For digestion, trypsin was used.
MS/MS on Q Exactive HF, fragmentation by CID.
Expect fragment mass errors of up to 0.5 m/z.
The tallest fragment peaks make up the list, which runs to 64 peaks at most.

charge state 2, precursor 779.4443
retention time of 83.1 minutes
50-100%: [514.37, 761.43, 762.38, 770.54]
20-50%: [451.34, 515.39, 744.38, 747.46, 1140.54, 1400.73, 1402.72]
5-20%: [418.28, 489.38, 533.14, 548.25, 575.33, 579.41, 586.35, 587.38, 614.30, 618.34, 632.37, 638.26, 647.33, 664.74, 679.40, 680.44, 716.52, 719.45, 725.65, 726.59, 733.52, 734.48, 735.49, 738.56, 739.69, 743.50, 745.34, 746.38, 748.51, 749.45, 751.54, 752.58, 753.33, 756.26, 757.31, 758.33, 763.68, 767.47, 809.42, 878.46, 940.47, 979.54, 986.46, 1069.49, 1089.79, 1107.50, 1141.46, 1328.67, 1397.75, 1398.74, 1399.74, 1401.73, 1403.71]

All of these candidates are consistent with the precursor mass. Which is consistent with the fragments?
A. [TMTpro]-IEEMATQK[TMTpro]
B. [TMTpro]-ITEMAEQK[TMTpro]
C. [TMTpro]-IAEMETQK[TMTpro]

C

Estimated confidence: 99%
Peaks accounted for:
418.28: b1
451.34: y1
489.38: b2
579.41: y2
618.34: b3
680.44: y3
749.45: b4
770.54: precursor-H2O^2
809.42: y4
878.46: b5
940.47: y5
979.54: b6
1069.49: y6
1107.50: b7
1140.54: y7
1141.46: y7+i